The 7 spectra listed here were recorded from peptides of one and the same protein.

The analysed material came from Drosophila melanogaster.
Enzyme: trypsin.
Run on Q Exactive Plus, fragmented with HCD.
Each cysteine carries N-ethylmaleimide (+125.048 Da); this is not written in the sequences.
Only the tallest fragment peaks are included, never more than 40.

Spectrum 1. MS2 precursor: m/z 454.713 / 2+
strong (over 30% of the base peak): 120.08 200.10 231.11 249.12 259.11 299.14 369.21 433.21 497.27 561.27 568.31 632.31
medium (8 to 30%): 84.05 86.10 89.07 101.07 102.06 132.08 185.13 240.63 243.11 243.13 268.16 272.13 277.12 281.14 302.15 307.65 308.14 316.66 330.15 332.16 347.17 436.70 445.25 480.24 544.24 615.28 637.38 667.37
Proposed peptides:
1. EFAQTM(+15.99)R(+10.01) [0.99]
Assignments: 84.05 immonium E-H2O; 101.07 immonium Q; 102.06 a1; 120.08 immonium F; 185.13 y1; 200.10 int(AQ); 249.12 a2; 259.11 b2-H2O; 268.16 y2-CH4SO; 272.13 y4-H2O++; 277.12 b2; 281.14 y4++; 307.65 y5-H2O++; 308.14 y5-NH3++; 316.66 y5++; 330.15 b3-H2O; 332.16 y2; 347.17 int(FAQ); 369.21 y3-CH4SO; 433.21 y3; 497.27 y4-CH4SO; 544.24 y4-NH3; 561.27 y4; 568.31 y5-CH4SO; 615.28 y5-NH3; 632.31 y5

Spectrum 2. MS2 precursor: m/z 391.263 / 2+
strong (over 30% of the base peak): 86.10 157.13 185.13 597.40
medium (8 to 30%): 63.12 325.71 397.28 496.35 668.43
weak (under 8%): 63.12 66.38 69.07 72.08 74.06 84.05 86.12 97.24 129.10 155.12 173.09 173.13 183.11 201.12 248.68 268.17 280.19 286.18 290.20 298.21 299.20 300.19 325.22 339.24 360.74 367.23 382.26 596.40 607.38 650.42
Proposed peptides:
1. IATVVIR(+10.01) [0.99]
Assignments: 72.08 immonium V; 74.06 immonium T; 86.10 immonium L/I; 157.13 a2; 173.09 int(AT); 173.13 int(TV-CO); 183.11 int(TV-H2O); 185.13 b2; 201.12 int(TV); 248.68 y4++; 268.17 b3-H2O; 286.18 b3; 290.20 y5-H2O++; 298.21 y2; 299.20 y5++; 300.19 int(TVV); 325.71 y6-H2O++; 367.23 b4-H2O; 382.26 parent-H2O++; 397.28 y3; 496.35 y4; 597.40 b6; 650.42 y6-H2O; 668.43 y6

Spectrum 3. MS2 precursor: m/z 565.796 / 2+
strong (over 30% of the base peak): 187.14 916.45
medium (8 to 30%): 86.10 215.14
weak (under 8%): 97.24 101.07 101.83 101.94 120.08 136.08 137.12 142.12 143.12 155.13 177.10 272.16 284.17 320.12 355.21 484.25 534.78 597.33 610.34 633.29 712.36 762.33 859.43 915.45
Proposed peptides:
1. TIGFDIEAEK(+8.01) [0.99]
Assignments: 86.10 immonium L/I; 120.08 immonium F; 137.12 y1-H2O; 155.13 y1; 187.14 a2; 215.14 b2; 272.16 b3; 284.17 y2; 320.12 int(GFD); 355.21 y3; 484.25 y4; 597.33 y5; 712.36 y6; 859.43 y7; 916.45 y8

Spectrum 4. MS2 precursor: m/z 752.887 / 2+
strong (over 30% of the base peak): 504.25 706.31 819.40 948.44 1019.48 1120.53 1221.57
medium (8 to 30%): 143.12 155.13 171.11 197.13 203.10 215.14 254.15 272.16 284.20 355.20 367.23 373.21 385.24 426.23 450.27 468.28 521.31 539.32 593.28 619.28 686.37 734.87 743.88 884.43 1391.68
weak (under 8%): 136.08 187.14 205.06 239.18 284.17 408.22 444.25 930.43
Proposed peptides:
1. LGITTAEISDGYEK(+8.01) [0.99]
Assignments: 136.08 immonium Y; 143.12 a2; 155.13 y1; 171.11 b2; 187.14 int(IT-CO); 197.13 int(IT-H2O); 203.10 int(TT); 215.14 int(IT); 254.15 int(GIT-H2O); 272.16 int(GIT); 284.17 y2; 284.20 b3; 367.23 b4-H2O; 373.21 int(GITT); 385.24 b4; 468.28 b5-H2O; 504.25 y4; 539.32 b6-H2O; 619.28 y5; 686.37 b7; 706.31 y6; 743.88 parent-H2O++; 819.40 y7; 930.43 y8-H2O; 948.44 y8; 1019.48 y9; 1120.53 y10; 1221.57 y11; 1391.68 y13

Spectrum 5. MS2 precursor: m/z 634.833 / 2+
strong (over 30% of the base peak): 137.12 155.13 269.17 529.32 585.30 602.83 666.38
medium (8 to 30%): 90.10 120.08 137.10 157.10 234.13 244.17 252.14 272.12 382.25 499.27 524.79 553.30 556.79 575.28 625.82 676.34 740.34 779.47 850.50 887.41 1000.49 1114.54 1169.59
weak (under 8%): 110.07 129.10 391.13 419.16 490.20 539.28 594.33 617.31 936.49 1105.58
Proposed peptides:
1. VGDM(+15.99)ALHFLNK(+8.01) [0.99]
Assignments: 110.07 immonium H; 120.08 immonium F; 129.10 a2; 137.12 y1-H2O; 155.13 y1; 157.10 b2; 252.14 y2-NH3; 269.17 y2; 272.12 b3; 382.25 y3; 391.13 int(GDM(+15.99)A); 419.16 b4; 490.20 b5; 499.27 y8++; 524.79 y9-CH4SO++; 529.32 y4; 539.28 b6-CH4SO; 553.30 y10-CH4SO++; 556.79 y9++; 585.30 y10++; 602.83 parent-CH4SO++; 625.82 parent-H2O++; 666.38 y5; 676.34 b7-CH4SO; 740.34 b7; 779.47 y6; 850.50 y7; 887.41 b8; 936.49 b9-CH4SO; 1000.49 b9; 1105.58 y10-CH4SO; 1114.54 b10; 1169.59 y10

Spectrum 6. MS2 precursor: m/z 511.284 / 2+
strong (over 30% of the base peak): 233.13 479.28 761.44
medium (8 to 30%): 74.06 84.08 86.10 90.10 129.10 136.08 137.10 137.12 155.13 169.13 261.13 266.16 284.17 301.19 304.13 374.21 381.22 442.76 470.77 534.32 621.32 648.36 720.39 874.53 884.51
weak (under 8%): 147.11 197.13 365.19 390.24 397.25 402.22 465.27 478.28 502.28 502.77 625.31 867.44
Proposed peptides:
1. M(+15.99)IINHIEK(+8.01) [0.99]
Assignments: 86.10 immonium L/I; 137.12 y1-H2O; 155.13 y1; 197.13 b2-CH4SO; 233.13 a2; 261.13 b2; 266.16 y2-H2O; 284.17 y2; 365.19 int(INH); 374.21 b3; 381.22 y6++; 397.25 y3; 478.28 int(IINH); 479.28 parent-CH4SO++; 502.28 parent-H2O++; 502.77 parent-NH3++; 534.32 y4; 625.31 b5; 648.36 y5; 720.39 b6-H2O; 761.44 y6; 867.44 b7; 874.53 y7

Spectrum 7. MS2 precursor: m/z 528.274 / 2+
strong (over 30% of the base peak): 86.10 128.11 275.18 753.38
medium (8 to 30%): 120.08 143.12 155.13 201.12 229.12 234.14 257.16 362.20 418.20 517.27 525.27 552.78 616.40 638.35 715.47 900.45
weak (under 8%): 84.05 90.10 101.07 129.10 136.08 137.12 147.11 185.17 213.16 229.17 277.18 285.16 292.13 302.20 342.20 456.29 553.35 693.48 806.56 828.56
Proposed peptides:
1. (+42.01)-LFDLYQSK [0.85]
Assignments: 84.05 immonium Q-NH3; 86.10 immonium L/I; 101.07 immonium Q; 120.08 immonium F; 128.11 a1; 129.10 y1-H2O; 136.08 immonium Y; 147.11 y1; 201.12 int(DL-CO); 229.12 int(DL); 234.14 y2; 275.18 a2; 285.16 b2-H2O; 292.13 int(YQ); 362.20 y3; 418.20 b3; 525.27 y4; 638.35 y5; 753.38 y6; 900.45 y7

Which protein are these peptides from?
T-complex protein 1 subunit theta (CCT8, Q7K3J0).

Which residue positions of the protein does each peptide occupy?
EFAQTMR (38-44), MIINHIEK (55-62), LGITTAEISDGYEK (121-134), VGDMALHFLNK (297-307), IATVVIR (372-378), TIGFDIEAEK (478-487), LFDLYQSK (498-505).

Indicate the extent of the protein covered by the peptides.
The covered part amounts to 65 of 546 residues (12%).